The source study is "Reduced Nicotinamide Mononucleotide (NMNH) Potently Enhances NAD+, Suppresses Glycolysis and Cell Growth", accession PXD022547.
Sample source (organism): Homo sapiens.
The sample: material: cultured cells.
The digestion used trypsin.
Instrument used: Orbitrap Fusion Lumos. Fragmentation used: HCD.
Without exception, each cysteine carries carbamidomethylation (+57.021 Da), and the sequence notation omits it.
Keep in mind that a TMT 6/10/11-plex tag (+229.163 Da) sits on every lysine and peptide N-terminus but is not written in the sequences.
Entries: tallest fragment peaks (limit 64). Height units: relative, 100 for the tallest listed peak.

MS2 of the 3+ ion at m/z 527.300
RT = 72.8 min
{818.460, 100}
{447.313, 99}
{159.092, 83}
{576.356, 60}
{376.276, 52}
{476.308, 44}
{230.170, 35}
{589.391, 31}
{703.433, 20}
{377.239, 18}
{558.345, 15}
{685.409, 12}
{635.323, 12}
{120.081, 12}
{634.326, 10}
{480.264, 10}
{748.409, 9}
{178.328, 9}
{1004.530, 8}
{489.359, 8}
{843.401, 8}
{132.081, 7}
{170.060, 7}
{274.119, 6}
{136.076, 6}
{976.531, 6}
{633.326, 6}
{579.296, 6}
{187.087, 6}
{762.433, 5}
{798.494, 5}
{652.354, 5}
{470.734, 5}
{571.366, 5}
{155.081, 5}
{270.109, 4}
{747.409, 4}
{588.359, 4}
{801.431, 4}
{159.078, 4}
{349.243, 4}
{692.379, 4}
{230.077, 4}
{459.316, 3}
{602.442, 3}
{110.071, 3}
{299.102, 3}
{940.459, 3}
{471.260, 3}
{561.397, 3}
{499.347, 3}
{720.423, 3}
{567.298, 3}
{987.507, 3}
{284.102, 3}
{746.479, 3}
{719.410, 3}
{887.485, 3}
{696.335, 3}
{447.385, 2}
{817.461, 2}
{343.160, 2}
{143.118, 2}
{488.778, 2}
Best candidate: FVLNDWEAK, 99%
Monoisotopic mass: 1578.8812 Da
Matched intensity: 72%
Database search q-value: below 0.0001
Taxon: Homo sapiens
Neutral mass: 1578.878 Da
Residues whose order the peaks leave open: none
Peak assignments: 376.276 -> y1 +K, 447.313 -> y2 +A, 576.356 -> y3 +E, 762.433 -> y4 +W, 377.239 -> b1 +F, 476.308 -> b2 +V, 589.391 -> b3 +L, 703.433 -> b4 +N, 818.460 -> b5 +D, 558.345 -> y3-H2O, 801.431 -> b5-NH3, 987.507 -> b6-NH3, 349.243 -> a1, 561.397 -> a3, 230.077 -> int. ND, 343.160 -> int. LND, 120.081 -> Imm-F, 159.092 -> Imm-W, 230.170 -> intact tag